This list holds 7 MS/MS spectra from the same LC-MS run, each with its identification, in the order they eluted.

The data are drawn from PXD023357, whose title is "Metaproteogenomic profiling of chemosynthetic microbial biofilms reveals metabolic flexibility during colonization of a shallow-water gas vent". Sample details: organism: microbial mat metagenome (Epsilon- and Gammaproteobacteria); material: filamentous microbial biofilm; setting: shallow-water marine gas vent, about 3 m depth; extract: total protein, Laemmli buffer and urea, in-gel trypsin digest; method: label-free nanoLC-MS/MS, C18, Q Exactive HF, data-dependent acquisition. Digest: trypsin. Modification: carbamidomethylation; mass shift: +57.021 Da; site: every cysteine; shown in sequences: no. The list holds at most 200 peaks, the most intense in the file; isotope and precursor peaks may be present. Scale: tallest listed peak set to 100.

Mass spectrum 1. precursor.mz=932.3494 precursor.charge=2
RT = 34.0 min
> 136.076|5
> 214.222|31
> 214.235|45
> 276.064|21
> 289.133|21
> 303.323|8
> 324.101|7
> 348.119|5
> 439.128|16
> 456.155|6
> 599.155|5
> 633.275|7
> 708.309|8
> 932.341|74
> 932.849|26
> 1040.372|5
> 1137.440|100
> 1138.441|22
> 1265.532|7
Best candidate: DCYCKPGCDNTCGTR, fairly confident
Formula: C70H110N24O28S4; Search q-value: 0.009
Interpreted peaks: 136.08 is imm. Y, 276.06 is b2, 289.13 is internal CK, 324.10 is internal CY, 439.13 is b3, 599.16 is b4, 633.28 is y11++, 708.31 is y6, 932.34 is p++, 932.85 is p++ M+1, 1137.44 is y10, 1138.44 is y10 M+1, 1265.53 is y11

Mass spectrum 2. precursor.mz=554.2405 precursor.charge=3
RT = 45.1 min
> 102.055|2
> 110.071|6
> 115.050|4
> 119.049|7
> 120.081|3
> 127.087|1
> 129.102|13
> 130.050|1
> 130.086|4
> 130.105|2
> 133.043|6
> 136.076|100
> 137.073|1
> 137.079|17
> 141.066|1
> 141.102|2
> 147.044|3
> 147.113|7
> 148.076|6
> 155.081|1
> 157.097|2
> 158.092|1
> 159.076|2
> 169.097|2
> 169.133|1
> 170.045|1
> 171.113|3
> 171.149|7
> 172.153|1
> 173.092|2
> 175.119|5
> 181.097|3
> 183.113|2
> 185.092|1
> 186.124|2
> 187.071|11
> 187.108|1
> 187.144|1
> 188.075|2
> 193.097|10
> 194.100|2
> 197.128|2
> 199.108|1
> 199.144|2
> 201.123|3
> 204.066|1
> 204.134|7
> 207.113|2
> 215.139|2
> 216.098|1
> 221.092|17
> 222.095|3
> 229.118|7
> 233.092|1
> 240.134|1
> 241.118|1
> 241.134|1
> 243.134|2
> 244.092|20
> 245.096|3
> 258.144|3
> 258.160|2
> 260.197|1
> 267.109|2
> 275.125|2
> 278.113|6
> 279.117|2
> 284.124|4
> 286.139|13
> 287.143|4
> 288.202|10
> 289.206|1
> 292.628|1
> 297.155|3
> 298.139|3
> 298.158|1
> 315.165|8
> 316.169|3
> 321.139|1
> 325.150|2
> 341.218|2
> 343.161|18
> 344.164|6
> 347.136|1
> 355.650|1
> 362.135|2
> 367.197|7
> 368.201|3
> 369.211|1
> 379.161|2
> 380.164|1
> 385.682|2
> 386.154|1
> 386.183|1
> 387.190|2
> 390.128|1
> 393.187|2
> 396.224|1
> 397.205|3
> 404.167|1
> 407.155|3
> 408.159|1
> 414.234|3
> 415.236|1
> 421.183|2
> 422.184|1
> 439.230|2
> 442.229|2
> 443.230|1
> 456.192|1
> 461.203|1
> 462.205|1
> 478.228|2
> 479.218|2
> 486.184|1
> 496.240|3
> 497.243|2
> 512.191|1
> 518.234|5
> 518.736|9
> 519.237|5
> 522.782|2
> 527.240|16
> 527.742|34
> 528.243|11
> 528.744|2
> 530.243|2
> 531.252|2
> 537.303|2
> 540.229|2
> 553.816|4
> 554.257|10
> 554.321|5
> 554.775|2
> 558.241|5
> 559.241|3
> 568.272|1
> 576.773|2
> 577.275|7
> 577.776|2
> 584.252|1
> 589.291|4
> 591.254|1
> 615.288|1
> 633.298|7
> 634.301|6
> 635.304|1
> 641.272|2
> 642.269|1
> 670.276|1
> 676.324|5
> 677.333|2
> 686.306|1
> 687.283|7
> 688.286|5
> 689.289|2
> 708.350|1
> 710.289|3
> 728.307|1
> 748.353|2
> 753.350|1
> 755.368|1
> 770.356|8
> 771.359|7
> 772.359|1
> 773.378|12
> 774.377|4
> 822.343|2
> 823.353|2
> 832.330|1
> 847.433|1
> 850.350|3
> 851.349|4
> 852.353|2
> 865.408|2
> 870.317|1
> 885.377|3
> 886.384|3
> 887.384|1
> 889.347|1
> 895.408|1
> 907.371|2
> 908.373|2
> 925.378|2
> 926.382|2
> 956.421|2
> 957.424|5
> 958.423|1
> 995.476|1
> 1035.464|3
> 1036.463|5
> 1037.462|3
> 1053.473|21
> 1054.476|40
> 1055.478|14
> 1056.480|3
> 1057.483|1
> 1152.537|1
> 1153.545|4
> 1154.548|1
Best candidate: TPPCQGSCPSGEDIR, fairly confident
Formula: C65H105N21O26S2; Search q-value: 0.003
Interpreted peaks: 102.06 is imm. E, 133.04 is imm. C(cam), 158.09 is y1-NH3, 171.11 is a2, 175.12 is y1, 181.10 is b2-H2O, 199.11 is b2, 288.20 is y2, 289.21 is y2 M+1, 387.19 is y7++, 456.19 is b4, 584.25 is b5, 589.29 is y5, 641.27 is b6, 676.32 is y6, 677.33 is y6 M+1, 710.29 is b7-H2O, 728.31 is b7, 755.37 is y7-H2O, 773.38 is y7, 774.38 is y7 M+1, 870.32 is b8-H2O
Likely co-fragmented peptide: YGGEVVPADHHEYGK (3+), giving 147.11 is y1, 204.13 is y2, 221.09 is b2, 278.11 is b3, 367.20 is y3, 407.16 is b4, 496.24 is y4, 633.30 is y5, 770.36 is y6, 885.38 is y7, 956.42 is y8, 1053.47 is y9, 1152.54 is y10

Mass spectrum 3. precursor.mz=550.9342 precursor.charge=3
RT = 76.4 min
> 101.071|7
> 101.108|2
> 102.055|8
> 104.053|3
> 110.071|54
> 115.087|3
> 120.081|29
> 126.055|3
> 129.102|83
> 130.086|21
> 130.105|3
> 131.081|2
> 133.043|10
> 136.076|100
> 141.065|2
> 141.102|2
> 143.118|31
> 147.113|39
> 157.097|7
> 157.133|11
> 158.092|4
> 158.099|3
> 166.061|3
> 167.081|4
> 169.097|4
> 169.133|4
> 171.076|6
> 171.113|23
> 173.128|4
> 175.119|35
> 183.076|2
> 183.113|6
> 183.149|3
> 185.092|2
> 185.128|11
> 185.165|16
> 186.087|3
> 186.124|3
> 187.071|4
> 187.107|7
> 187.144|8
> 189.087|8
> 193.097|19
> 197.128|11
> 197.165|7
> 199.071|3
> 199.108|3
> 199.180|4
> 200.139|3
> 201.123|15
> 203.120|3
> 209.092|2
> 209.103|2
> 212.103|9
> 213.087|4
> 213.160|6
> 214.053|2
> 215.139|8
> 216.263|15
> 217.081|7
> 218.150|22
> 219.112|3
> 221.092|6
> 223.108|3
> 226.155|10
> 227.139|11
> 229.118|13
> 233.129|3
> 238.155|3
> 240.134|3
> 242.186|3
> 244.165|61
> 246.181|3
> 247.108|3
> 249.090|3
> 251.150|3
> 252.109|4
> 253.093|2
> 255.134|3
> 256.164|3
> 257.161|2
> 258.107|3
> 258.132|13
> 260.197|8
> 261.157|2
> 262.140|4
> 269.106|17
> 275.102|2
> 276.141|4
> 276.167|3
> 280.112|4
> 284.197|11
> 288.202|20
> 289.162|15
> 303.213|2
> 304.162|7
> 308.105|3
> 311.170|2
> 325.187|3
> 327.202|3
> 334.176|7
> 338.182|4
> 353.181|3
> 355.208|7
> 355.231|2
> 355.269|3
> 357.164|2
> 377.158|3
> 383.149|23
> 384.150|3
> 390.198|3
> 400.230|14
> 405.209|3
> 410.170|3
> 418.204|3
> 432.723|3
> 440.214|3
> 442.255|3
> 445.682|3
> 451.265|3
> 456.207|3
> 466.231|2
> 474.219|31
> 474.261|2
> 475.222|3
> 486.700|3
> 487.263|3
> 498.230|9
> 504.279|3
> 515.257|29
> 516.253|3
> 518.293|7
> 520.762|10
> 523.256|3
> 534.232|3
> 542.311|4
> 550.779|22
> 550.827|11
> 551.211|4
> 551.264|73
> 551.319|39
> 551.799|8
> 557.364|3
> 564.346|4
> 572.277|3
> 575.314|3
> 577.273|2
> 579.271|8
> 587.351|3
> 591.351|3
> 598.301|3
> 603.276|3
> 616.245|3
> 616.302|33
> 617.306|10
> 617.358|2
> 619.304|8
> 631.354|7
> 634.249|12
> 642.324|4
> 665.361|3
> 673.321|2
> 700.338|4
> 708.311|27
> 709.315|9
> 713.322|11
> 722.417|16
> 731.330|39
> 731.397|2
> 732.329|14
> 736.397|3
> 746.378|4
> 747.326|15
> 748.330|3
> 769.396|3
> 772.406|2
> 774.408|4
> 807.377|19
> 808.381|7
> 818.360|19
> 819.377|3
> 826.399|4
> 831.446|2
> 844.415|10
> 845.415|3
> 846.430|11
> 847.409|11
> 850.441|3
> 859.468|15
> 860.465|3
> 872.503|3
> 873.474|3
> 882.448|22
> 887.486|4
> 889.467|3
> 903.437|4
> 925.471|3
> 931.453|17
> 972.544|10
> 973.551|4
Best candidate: MHNPVEVIDTPENR, confident
Formula: C69H111N21O24S; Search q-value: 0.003
Interpreted peaks: 102.06 is imm. E, 104.05 is imm. M, 110.07 is imm. H, 158.09 is y1-NH3, 175.12 is y1, 183.08 is b3-H2O++, 258.13 is y4++, 269.11 is b2, 289.16 is y2, 311.17 is internal NPV, 357.16 is y6-H2O++, 383.15 is b3, 384.15 is b3 M+1, 418.20 is y3, 440.21 is internal NPVE, 498.23 is y4-NH3, 515.26 is y4, 579.27 is b5, 616.30 is y5, 617.31 is y5 M+1, 708.31 is b6, 709.32 is b6 M+1, 713.32 is y6-H2O, 731.33 is y6, 732.33 is y6 M+1, 807.38 is b7, 808.38 is b7 M+1, 826.40 is y7-H2O, 844.42 is y7, 845.42 is y7 M+1, 903.44 is b8-NH3, 925.47 is y8-H2O

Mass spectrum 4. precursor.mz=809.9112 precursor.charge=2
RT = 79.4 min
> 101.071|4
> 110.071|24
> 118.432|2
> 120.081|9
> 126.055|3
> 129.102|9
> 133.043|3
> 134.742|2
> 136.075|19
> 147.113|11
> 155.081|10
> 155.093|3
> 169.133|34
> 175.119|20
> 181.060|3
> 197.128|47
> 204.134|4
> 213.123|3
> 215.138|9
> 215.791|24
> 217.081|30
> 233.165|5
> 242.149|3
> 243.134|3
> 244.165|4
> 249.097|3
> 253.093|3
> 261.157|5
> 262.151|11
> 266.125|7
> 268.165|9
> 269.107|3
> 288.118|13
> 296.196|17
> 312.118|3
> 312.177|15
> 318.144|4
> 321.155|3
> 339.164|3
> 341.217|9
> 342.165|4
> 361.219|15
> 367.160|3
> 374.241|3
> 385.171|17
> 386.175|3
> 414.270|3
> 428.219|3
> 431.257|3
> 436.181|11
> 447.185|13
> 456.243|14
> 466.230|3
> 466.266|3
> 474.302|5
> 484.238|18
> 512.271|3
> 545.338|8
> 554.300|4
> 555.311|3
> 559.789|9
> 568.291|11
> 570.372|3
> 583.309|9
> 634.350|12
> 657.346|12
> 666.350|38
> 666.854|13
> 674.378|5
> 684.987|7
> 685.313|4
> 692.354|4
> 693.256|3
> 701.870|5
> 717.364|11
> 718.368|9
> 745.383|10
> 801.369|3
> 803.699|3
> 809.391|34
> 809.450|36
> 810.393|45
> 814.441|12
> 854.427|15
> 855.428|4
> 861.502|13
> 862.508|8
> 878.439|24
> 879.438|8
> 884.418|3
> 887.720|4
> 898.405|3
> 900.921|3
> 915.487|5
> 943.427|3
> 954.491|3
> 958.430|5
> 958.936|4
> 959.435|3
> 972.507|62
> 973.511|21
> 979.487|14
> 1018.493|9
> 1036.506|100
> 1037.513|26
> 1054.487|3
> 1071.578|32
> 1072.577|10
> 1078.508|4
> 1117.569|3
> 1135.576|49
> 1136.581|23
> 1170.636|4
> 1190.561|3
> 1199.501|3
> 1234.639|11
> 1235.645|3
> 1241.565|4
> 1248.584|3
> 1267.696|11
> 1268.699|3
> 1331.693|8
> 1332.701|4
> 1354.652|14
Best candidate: TDAPVVGTGM[Oxidation]EAIVSR, confident
Formula: C67H115N19O25S; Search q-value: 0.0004
Interpreted peaks: 169.13 is internal PV-CO, 175.12 is y1, 197.13 is internal PV, 217.08 is b2, 262.15 is y2, 268.17 is internal APV, 288.12 is b3, 296.20 is internal PVV, 361.22 is y3, 367.16 is b4-H2O, 385.17 is b4, 386.18 is b4 M+1, 456.24 is a5, 466.23 is b5-H2O, 474.30 is y4, 484.24 is b5, 545.34 is y5, 555.31 is a6, 568.29 is y11++, 583.31 is b6, 634.35 is y13-CH4SO++, 666.35 is y13++, 666.85 is y13++ M+1, 674.38 is y6, 701.87 is y14++, 814.44 is y8-CH4SO, 878.44 is y8, 879.44 is y8 M+1, 915.49 is y9-CH4SO, 972.51 is y10-CH4SO, 973.51 is y10-CH4SO M+1, 979.49 is y9, 1018.49 is y10-H2O, 1036.51 is y10, 1037.51 is y10 M+1, 1071.58 is y11-CH4SO, 1072.58 is y11-CH4SO M+1, 1117.57 is y11-H2O, 1135.58 is y11, 1136.58 is y11 M+1, 1234.64 is y12, 1235.65 is y12 M+1, 1267.70 is y13-CH4SO, 1268.70 is y13-CH4SO M+1, 1331.69 is y13, 1332.70 is y13 M+1

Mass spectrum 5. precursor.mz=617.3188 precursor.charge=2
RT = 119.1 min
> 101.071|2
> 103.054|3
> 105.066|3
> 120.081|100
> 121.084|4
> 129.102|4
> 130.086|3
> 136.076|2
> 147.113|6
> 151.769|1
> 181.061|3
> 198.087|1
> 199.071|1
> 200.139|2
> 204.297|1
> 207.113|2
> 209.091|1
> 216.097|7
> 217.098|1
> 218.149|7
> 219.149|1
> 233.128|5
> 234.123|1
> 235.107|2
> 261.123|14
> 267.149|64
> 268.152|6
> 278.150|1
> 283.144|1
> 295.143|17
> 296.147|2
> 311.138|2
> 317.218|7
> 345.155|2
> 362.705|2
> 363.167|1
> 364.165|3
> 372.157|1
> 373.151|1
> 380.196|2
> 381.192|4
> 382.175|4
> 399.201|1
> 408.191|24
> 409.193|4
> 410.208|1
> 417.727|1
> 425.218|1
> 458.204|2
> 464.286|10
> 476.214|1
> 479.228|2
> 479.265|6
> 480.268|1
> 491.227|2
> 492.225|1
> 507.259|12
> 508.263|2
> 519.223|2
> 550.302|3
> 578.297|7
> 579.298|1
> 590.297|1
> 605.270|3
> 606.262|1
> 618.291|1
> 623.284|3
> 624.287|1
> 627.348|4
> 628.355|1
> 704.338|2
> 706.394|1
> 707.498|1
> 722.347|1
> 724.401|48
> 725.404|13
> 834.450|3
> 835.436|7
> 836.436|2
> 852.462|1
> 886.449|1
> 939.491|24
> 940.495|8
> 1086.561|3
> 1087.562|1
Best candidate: FFSQPYFVAK, confident
Formula: C63H84N12O14; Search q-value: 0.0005
Interpreted peaks: 101.07 is imm. Q, 120.08 is imm. F, 121.08 is imm. F M+1, 129.10 is y1-H2O, 130.09 is y1-NH3, 136.08 is imm. Y, 147.11 is y1, 198.09 is internal SQ-H2O, 200.14 is y2-H2O, 207.11 is internal FS-CO, 216.10 is internal SQ, 217.10 is internal FS-H2O, 218.15 is y2, 233.13 is internal PY-CO, 235.11 is internal FS, 261.12 is internal PY, 267.15 is a2, 268.15 is a2 M+1, 283.14 is internal YF-CO, 295.14 is b2, 296.15 is b2 M+1, 311.14 is internal YF, 317.22 is y3, 345.16 is internal FSQ-H2O, 362.71 is y6++, 363.17 is internal FSQ, 364.17 is b3-H2O, 382.18 is b3, 408.19 is internal PYF, 409.19 is internal PYF M+1, 410.21 is internal YFV, 464.29 is y4, 476.21 is internal SQPY, 492.23 is b4-H2O, 507.26 is internal PYFV, 508.26 is internal PYFV M+1, 578.30 is internal PYFVA, 579.30 is internal PYFVA M+1, 627.35 is y5, 628.36 is y5 M+1, 724.40 is y6, 725.40 is y6 M+1, 835.44 is y7-NH3, 836.44 is y7-NH3 M+1, 852.46 is y7, 939.49 is y8, 940.50 is y8 M+1, 1086.56 is y9, 1087.56 is y9 M+1

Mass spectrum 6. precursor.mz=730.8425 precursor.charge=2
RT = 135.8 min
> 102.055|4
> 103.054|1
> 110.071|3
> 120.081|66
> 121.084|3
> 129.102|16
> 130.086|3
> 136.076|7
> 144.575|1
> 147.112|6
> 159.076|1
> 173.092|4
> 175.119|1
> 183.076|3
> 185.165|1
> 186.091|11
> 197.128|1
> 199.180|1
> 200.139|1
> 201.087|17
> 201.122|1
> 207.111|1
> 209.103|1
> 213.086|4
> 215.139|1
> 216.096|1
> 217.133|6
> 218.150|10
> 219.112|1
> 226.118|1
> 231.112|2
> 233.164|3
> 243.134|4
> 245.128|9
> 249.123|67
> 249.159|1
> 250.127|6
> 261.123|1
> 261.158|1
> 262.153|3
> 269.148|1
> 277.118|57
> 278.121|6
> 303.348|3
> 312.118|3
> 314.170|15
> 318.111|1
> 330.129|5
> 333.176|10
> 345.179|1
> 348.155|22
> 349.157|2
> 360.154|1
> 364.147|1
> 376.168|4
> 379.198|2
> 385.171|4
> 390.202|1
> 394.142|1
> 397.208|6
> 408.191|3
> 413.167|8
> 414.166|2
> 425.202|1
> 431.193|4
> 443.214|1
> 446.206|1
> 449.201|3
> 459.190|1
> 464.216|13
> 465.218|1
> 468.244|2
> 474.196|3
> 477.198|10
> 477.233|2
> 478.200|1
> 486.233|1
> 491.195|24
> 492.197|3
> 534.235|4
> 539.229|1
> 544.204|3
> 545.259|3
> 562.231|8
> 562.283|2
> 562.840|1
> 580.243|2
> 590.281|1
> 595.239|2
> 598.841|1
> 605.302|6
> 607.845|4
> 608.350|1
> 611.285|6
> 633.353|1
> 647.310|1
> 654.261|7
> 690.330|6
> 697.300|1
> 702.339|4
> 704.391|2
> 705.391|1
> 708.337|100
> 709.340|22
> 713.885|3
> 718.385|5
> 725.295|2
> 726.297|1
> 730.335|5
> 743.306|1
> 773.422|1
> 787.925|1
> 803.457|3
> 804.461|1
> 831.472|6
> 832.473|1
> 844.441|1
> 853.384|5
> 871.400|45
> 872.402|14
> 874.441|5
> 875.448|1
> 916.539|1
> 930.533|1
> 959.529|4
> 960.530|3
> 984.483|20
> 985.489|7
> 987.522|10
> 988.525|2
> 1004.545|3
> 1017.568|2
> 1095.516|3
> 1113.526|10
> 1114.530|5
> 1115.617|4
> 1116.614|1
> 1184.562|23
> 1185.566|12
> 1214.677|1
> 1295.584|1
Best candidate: FEAELYPFMDAK, confident
Formula: C69H97N13O20S; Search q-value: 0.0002
Interpreted peaks: 102.06 is imm. E, 120.08 is imm. F, 121.08 is imm. F M+1, 129.10 is y1-H2O, 130.09 is y1-NH3, 136.08 is imm. Y, 147.11 is y1, 173.09 is internal EA-CO, 183.08 is internal EA-H2O, 200.14 is y2-H2O, 201.09 is internal EA, 201.12 is y2-NH3, 215.14 is internal EL-CO, 217.13 is internal PF-CO, 218.15 is y2, 243.13 is internal EL, 245.13 is internal PF, 249.12 is a2, 250.13 is a2 M+1, 261.12 is internal YP, 277.12 is b2, 278.12 is b2 M+1, 312.12 is internal EAE-H2O, 314.17 is internal AEL, 318.11 is internal MDA, 330.13 is internal EAE, 333.18 is y3, 348.16 is b3, 349.16 is b3 M+1, 376.17 is internal PFM, 394.14 is internal FMD, 408.19 is internal YPF, 443.21 is internal EAEL, 446.21 is y4-H2O, 449.20 is a4, 459.19 is b4-H2O, 464.22 is y4, 465.22 is y4 M+1, 477.20 is b4, 477.23 is internal AELY, 478.20 is b4 M+1, 491.20 is internal PFMD, 492.20 is internal PFMD M+1, 539.23 is internal YPFM, 562.23 is internal PFMDA, 562.28 is a5, 590.28 is b5, 611.29 is y5, 690.33 is y6-H2O, 708.34 is y6, 709.34 is y6 M+1, 853.38 is y7-H2O, 871.40 is y7, 872.40 is y7 M+1, 984.48 is y8, 985.49 is y8 M+1, 1095.52 is y9-H2O, 1113.53 is y9, 1114.53 is y9 M+1, 1184.56 is y10, 1185.57 is y10 M+1, 1295.58 is y11-H2O

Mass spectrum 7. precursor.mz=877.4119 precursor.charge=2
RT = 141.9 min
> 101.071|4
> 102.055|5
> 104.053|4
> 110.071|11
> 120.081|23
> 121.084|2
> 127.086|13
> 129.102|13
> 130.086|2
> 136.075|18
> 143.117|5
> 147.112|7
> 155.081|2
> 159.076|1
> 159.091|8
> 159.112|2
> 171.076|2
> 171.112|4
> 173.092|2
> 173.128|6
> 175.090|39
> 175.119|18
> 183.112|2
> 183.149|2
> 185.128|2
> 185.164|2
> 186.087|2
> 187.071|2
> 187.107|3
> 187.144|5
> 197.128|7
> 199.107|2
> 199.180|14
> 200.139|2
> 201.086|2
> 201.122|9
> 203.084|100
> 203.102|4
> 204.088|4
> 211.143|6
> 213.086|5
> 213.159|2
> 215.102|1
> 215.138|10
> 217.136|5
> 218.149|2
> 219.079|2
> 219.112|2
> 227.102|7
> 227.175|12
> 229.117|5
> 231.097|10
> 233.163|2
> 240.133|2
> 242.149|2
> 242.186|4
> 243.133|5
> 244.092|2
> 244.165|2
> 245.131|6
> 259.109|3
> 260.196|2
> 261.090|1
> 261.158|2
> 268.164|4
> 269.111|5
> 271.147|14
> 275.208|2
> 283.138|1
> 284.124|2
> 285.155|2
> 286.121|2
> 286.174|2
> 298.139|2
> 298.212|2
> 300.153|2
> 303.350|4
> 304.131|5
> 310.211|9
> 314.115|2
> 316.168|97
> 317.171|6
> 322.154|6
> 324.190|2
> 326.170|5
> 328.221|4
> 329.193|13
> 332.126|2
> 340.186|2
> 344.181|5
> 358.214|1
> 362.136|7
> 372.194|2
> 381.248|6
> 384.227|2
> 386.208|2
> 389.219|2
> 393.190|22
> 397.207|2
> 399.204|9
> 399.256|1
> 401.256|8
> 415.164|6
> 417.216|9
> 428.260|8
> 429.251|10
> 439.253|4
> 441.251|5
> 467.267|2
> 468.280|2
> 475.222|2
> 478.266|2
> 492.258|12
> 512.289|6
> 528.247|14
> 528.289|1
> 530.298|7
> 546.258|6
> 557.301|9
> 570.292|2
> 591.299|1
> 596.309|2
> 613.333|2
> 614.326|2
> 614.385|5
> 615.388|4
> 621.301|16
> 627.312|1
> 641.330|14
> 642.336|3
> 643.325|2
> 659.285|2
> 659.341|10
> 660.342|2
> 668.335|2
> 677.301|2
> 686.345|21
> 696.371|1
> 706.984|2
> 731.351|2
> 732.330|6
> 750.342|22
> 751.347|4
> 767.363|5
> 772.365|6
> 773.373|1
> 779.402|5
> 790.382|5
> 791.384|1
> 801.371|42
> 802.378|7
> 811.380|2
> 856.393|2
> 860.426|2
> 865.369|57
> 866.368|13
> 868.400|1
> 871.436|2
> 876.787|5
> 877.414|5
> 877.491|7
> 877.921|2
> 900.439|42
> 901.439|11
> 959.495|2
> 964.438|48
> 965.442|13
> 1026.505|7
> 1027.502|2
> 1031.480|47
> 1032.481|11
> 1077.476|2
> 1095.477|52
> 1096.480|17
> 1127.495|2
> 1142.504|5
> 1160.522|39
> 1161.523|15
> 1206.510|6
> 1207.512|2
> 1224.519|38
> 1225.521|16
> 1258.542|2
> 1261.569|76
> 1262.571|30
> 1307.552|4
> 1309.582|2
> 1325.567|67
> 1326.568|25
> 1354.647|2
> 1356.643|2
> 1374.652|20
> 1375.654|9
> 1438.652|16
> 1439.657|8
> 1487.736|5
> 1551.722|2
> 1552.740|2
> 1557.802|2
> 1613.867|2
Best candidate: AMLLTEMVDEEVAM[Oxidation]R, confident
Formula: C72H124N18O26S3; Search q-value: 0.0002
Interpreted peaks: 102.06 is imm. E, 104.05 is imm. M, 143.12 is internal VA-CO, 171.11 is internal VA, 175.09 is a2, 175.12 is y1, 187.11 is internal VD-CO, 187.14 is internal LT-CO, 197.13 is internal LT-H2O, 199.18 is internal LL-CO, 201.12 is internal EV-CO, 203.08 is b2, 203.10 is internal TE-CO, 204.09 is b2 M+1, 213.09 is internal TE-H2O, 215.10 is internal VD, 215.14 is internal LT, 217.14 is internal ML-CO, 219.08 is internal AM[Oxidation], 227.18 is internal LL, 229.12 is internal EV, 231.10 is internal TE, 245.13 is internal ML, 261.09 is internal EM, 300.15 is internal EVA, 310.21 is internal LLT-H2O, 316.17 is b3, 317.17 is b3 M+1, 322.15 is y2, 326.17 is internal LTE-H2O, 328.22 is internal LLT, 329.19 is y3-CH4SO, 344.18 is internal LTE, 358.21 is internal MLL, 362.14 is internal TEM, 393.19 is y3, 401.26 is a4, 428.26 is y4-CH4SO, 429.25 is b4, 475.22 is internal LTEM, 492.26 is y4, 512.29 is b5-H2O, 530.30 is b5, 557.30 is y5-CH4SO, 621.30 is y5, 641.33 is b6-H2O, 642.34 is b6-H2O M+1, 659.34 is b6, 660.34 is b6 M+1, 686.35 is y6-CH4SO, 732.33 is y6-H2O, 750.34 is y6, 751.35 is y6 M+1, 767.36 is y13-H2O++, 772.37 is b7-H2O, 773.37 is b7-H2O M+1, 790.38 is b7, 791.38 is b7 M+1, 801.37 is y7-CH4SO, 802.38 is y7-CH4SO M+1, 865.37 is y7, 866.37 is y7 M+1, 868.40 is p-H2O++, 871.44 is b8-H2O, 877.41 is p++, 877.92 is p++ M+1, 900.44 is y8-CH4SO, 901.44 is y8-CH4SO M+1, 964.44 is y8, 965.44 is y8 M+1, 1031.48 is y9-CH4SO, 1032.48 is y9-CH4SO M+1, 1077.48 is y9-H2O, 1095.48 is y9, 1096.48 is y9 M+1, 1160.52 is y10-CH4SO, 1161.52 is y10-CH4SO M+1, 1206.51 is y10-H2O, 1207.51 is y10-H2O M+1, 1224.52 is y10, 1225.52 is y10 M+1, 1261.57 is y11-CH4SO, 1262.57 is y11-CH4SO M+1, 1307.55 is y11-H2O, 1325.57 is y11, 1326.57 is y11 M+1, 1374.65 is y12-CH4SO, 1375.65 is y12-CH4SO M+1, 1438.65 is y12, 1439.66 is y12 M+1, 1487.74 is y13-CH4SO, 1551.72 is y13